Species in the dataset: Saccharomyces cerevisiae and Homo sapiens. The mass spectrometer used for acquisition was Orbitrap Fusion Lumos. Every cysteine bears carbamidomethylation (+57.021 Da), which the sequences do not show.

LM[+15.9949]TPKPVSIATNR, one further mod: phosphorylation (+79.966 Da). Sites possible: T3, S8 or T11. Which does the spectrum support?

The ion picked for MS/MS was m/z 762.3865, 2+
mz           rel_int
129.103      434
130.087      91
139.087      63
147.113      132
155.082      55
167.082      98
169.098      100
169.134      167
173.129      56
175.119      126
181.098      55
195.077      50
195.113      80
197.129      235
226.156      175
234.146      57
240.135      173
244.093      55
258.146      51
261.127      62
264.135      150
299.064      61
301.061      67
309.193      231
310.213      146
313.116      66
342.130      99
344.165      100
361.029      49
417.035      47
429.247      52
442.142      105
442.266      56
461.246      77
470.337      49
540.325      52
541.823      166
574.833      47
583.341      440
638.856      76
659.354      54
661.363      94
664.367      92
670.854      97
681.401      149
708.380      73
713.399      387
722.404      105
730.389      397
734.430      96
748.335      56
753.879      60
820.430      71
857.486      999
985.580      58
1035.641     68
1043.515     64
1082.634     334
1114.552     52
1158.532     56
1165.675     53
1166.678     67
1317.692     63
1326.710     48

Modification at T3 explains y10++ at 541.823, y8 at 857.486 and y10 at 1082.634; modification at S8 does not. y10++ at 541.823, y8 at 857.486 and y10 at 1082.634 can be explained by T3 but not by T11. The site turns out to be T3: LM[+15.9949]T[+79.9663]PKPVSIATNR.

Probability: 0.99
Annotated peaks: y1 175.119, b2-CH4SO 197.129, b2 261.127, b3-H3PO4 344.165, y8++ 429.247, b3 442.142, y4 461.246, y10++ 541.823, y11-H3PO4++ 583.341, y6 661.363, precursor-H3PO4++ 713.399, precursor-CH4SO++ 730.389, precursor-NH3++ 753.879, y8 857.486, y9 985.580, y10 1082.634, y11-H3PO4 1165.675, y11-H3PO4 isotope 1166.678